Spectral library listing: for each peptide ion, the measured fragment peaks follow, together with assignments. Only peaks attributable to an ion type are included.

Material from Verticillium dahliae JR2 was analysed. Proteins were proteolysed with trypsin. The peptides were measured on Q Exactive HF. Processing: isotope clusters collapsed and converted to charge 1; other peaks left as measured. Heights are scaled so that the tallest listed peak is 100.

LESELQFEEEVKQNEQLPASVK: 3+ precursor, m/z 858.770
199.072:7 <ES-H2O internal>
215.139:77 <a2>
217.082:21 <ES internal>
242.150:17 <y5-H2O^2>
243.134:61 <b2>
312.155:15 <b3-H2O>
328.115:8 <ESE-H2O internal>
330.167:27 <b3>
333.214:10 <y3>
346.126:7 <ESE internal>
404.250:7 <y4>
441.199:15 <b4-H2O>
459.209:15 <b4>
501.303:100 <y5>
614.390:17 <y6>
871.484:7 <y8>
985.529:27 <y9>
1002.015:9 <y17^2>
1095.562:13 <y10-H2O>
1113.586:25 <y10>
1166.597:16 <y20^2>
1231.099:8 <y21^2>
1241.686:25 <y11>
1340.748:10 <y12>
1598.822:17 <y14>
1874.947:47 <y16>
1984.976:33 <y17-H2O>
2116.097:23 <y18>
2315.143:8 <y20-NH3>
Match probability: 99%

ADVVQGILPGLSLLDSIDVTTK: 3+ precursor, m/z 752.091
155.082:13 <PG internal>
173.130:13 <LS-CO internal>
201.124:13 <LS internal>
228.135:4 <VQ internal>
248.162:14 <y2>
258.145:8 <a3>
268.166:14 <LPG internal>
286.140:46 <b3>
298.139:4 <LDS-H2O internal>
299.171:17 <QGI internal>
316.149:8 <LDS internal>
349.208:26 <y3>
355.198:12 <PGLS internal>
357.214:7 <a4>
385.207:14 <b4>
412.257:4 <QGIL internal>
431.174:7 <DSID internal>
448.275:20 <y4>
468.283:9 <PGLSL internal>
563.301:25 <y5>
570.287:12 <b6>
655.377:4 <a7>
676.386:8 <y6>
683.371:28 <b7>
729.911:16 <y14^2>
763.420:48 <y7>
796.457:33 <b8>
878.449:100 <y8>
950.535:8 <b10>
991.533:72 <y9>
1104.614:8 <y10>
1191.642:20 <y11>
1458.796:20 <y14>
1571.881:12 <y15>
Match probability: 99%

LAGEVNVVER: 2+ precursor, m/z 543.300
84.045:8 <immonium E-H2O>
86.097:100 <immonium L/I>
102.055:7 <immonium E>
157.134:56 <a2>
159.077:5 <GE-CO internal>
175.119:23 <y1>
185.129:38 <b2>
187.071:14 <GE internal>
214.117:3 <VN internal>
242.151:10 <b3>
258.107:9 <AGE internal>
286.139:3 <GEV internal>
343.197:3 <a4>
371.191:5 <b4>
403.231:13 <y3>
502.297:10 <y4>
616.340:32 <y5>
715.410:35 <y6>
844.448:3 <y7>
901.474:75 <y8>
972.513:22 <y9>
Match probability: 99%

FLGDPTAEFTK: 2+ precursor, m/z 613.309
86.097:29 <immonium L/I>
120.081:91 <immonium F>
129.102:9 <y1-H2O>
130.087:5 <y1-NH3>
147.113:9 <y1>
171.114:3 <LG internal>
233.165:100 <a2>
248.161:11 <y2>
261.160:30 <b2>
286.138:6 <LGD internal>
318.180:5 <b3>
395.230:11 <y3>
397.213:7 <y7^2>
399.187:7 <PTAE internal>
433.209:5 <b4>
524.273:7 <y4>
546.255:6 <PTAEF internal>
595.312:6 <y5>
696.359:3 <y6>
775.399:5 <y7-H2O>
793.410:64 <y7>
965.457:51 <y9>
1078.543:8 <y10>
Match probability: 99%

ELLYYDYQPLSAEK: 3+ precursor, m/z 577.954
129.103:7 <y1-H2O>
136.076:100 <immonium Y>
147.113:8 <y1>
183.150:9 <PL-CO internal>
211.144:6 <PL internal>
215.139:20 <a2>
225.123:4 <b2-H2O>
226.118:4 <QP internal>
243.134:20 <b2>
249.160:9 <LY-CO internal>
251.103:12 <YD-CO internal>
258.144:5 <y2-H2O>
276.155:5 <y2>
277.155:8 <LY internal>
279.098:11 <YD internal>
292.129:6 <YQ internal>
298.175:7 <PLS internal>
322.686:8 <y6^2>
338.206:13 <b3-H2O>
347.193:7 <y3>
356.219:12 <b3>
434.225:27 <y4>
442.160:17 <YYD internal>
498.255:6 <PLSAE internal>
501.267:6 <b4-H2O>
519.283:6 <b4>
547.311:11 <y5>
555.245:7 <LYYD internal>
644.362:94 <y6>
755.395:11 <y7-NH3>
797.372:6 <b6>
Match probability: 99%